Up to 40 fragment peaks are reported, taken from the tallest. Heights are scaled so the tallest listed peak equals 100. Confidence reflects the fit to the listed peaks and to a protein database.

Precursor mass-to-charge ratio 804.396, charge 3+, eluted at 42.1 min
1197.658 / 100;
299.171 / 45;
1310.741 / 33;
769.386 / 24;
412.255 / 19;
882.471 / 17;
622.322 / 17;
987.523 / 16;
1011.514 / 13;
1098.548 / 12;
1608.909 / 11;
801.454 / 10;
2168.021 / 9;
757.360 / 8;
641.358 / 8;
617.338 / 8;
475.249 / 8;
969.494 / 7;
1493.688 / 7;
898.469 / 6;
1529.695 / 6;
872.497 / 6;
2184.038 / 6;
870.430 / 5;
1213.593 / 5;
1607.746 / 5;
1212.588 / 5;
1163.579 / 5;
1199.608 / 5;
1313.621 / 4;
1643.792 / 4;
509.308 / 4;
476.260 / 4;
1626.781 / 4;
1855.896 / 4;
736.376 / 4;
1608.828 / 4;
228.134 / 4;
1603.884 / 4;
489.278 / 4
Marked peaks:
y4 475.249
y5 622.322
y6 769.386
y7 882.471
y8 1011.514
y9 1098.548
y10 1199.608
y13^2+ 757.360
y19 2184.038
b2 228.134
b6 641.358
b8 898.469
b9 969.494
b11 1212.588
b12 1313.621
b14 1529.695
b11 iso1 1213.593
Candidate: NLDKLGQEAQDTSELFFNDVK [very strong, 99%]
Mods: none
Elemental formula: C105H163N27O38
Calculated monoisotopic mass: 2410.1652 Da
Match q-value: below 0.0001
Residues whose order the peaks leave open: N1-L2, D3-G6, Q7-E8, Q10-D11, N18-K21
Likely interfering peptide: NAILPIDAAIQSNLR/2 at m/z 804.95, with b3 299.171, b4 412.255, y4 489.278, b5 509.308, y5 617.338, y7 801.454, y8 872.497, y9 987.523, y11 1197.658, y12 1310.741

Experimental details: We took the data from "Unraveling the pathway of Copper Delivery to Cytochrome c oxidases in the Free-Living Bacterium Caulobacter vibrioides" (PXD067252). Material from Caulobacter vibrioides NA1000 was analysed. Sample conditions: strain: NA1000; material: whole cells. Cleaved with trypsin. Instrument | timsTOF Pro.